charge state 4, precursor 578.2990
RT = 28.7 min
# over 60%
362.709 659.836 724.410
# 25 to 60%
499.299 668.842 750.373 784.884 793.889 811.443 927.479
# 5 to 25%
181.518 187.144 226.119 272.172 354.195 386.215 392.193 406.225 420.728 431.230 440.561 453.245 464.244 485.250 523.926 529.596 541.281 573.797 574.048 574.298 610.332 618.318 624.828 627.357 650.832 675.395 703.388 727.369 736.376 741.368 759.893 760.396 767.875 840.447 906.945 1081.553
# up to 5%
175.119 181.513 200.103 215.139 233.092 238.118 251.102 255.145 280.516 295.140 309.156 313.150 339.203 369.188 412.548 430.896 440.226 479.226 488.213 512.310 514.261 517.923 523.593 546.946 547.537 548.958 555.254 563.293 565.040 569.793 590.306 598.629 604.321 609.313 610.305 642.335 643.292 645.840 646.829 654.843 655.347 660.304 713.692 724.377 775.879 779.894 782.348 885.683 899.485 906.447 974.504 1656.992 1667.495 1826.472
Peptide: RVNYGIHSPGPGTYSPQLNPR
Estimated probability: 0.99
Modified residues: none | Precursor mass error: +0.2 ppm | Matched intensity: 77% | Bonds covered: 14 of 20 | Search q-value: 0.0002 | Protein match: Uncharacterized protein (CHLRE_12g555378v5, A0A2K3D742) | Location: 909-929 | Protein's organism: Chlamydomonas reinhardtii | Precursor neutral mass: 2309.167 Da | Residues whose order the peaks leave open: R1-G5, P9-G10, P11-G12
Interpreted peaks: y1 at 175.12; y2 at 272.17; y3 at 386.22; y4 at 499.30; y5 at 627.36; y6 at 724.41; y6(2+) at 362.71; y7 at 811.44; y7(2+) at 406.23; y8 at 974.50; y16(3+) at 574.30; b5 at 590.31; b6 at 703.39; b7 at 840.45; b7(2+) at 420.73; b8 at 927.48; b8(2+) at 464.24; b10 at 1081.55; b10(2+) at 541.28; b12(2+) at 618.32; b12(3+) at 412.55; b13(2+) at 668.84; b14(2+) at 750.37; b15(2+) at 793.89; b15(3+) at 529.60; b17(2+) at 906.45; y2-NH3 at 255.15; y3-NH3 at 369.19; y5-NH3 at 610.33; y6-NH3(2+) at 354.20; b12-H2O(2+) at 609.31; b13-H2O(2+) at 659.84; b14-H2O(2+) at 741.37; b15-H2O(2+) at 784.88; a6 at 675.40; a8 at 899.49; parent-H2O(4+) at 573.80; parent-NH3(4+) at 574.05; int PQ at 226.12; int YS-H2O at 233.09; int YS at 251.10; int SPQ-H2O at 295.14; int PGPG at 309.16; int SPQ at 313.15; int PQL at 339.20; int PQLN at 453.25; b17(2+) isotope at 906.95

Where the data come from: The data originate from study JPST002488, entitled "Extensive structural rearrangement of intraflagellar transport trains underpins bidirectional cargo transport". Derived from Chlamydomonas reinhardtii. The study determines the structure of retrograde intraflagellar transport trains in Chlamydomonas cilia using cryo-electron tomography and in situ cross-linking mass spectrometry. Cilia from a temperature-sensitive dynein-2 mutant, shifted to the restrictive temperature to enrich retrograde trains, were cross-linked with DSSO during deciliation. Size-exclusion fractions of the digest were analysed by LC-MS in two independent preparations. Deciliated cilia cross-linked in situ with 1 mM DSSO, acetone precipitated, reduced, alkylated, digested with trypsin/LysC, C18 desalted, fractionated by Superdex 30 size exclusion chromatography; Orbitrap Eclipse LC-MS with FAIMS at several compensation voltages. Proteolytic enzyme: trypsin. Acquisition was done on Orbitrap Eclipse.